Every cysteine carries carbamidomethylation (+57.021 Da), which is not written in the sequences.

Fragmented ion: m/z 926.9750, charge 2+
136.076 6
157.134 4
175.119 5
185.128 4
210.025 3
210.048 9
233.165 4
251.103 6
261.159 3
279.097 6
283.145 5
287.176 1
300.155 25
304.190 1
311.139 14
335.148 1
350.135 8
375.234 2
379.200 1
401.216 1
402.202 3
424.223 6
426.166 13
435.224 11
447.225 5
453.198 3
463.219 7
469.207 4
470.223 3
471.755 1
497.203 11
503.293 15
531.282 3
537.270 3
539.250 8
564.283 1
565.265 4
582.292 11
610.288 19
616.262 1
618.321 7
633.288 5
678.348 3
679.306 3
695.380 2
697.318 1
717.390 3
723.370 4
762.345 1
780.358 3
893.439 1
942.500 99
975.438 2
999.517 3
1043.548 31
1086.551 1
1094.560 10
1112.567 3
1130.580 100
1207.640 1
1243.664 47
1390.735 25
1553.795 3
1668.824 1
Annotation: 175.12 y1 +R | 375.23 y3 +SL | 503.29 y4 +Q | 618.32 y5 +D | 717.39 y6 +V | 942.50 y8 +PQ | 471.76 y8(2+) | 1043.55 y9 +T | 1130.58 y10 +S | 1243.66 y11 +I | 1390.74 y12 +F | 1553.80 y13 +Y | 1668.82 y14 +D | 185.13 b2 +LA | 300.16 b3 +D | 463.22 b4 +Y | 610.29 b5 +F | 723.37 b6 +I | 1112.57 y10-H2O | 893.44 b8-H2O | 157.13 a2 | 435.22 a4 | 582.29 a5 | 695.38 a6 | 233.17 internal-FI-CO | 251.10 internal-DY-CO | 261.16 internal-FI | 279.10 internal-DY | 283.15 internal-YF-CO | 311.14 internal-YF | 350.14 internal-ADY | 424.22 internal-YFI | 426.17 internal-DYF | 497.20 internal-ADYF | 539.25 internal-DYFI | 136.08 Imm-Y
Proposed peptide: LADYFISTPQVDQSLR 0.99
Modified residues: none | Calculated monoisotopic mass: 1851.9367 Da | Source protein: Sll1273 protein (sll1273, P73541) | Residues: 26-41

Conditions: The sample is from Synechocystis sp. PCC 6803 substr. GT-I. Digestion of the proteins employed trypsin. Fragmentation by HCD; spectra measured on Q Exactive HF.